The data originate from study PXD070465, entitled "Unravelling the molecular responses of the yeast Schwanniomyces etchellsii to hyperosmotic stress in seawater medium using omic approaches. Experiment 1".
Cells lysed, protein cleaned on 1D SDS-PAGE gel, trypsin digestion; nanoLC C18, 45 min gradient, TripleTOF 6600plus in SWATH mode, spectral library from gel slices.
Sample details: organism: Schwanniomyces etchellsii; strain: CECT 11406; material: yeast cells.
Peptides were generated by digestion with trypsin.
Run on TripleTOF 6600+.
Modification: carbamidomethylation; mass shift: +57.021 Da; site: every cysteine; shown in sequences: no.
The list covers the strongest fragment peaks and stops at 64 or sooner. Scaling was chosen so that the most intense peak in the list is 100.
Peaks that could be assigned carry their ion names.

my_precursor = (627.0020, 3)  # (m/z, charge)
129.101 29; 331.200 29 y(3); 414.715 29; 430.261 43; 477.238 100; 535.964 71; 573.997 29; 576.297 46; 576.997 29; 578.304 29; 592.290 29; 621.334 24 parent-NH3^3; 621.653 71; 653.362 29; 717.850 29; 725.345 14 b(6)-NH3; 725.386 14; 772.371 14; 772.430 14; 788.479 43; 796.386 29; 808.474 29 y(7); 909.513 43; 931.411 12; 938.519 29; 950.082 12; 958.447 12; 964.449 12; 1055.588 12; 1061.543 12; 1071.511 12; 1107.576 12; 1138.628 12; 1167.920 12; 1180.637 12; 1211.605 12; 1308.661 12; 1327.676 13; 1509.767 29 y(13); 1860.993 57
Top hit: QLKEENSIEQIHVPSK [90%]
Modified residues: none
Mass error: -0.3 ppm
Share of listed intensity explained: 11%
Backbone bonds with an ion: 3 of 15
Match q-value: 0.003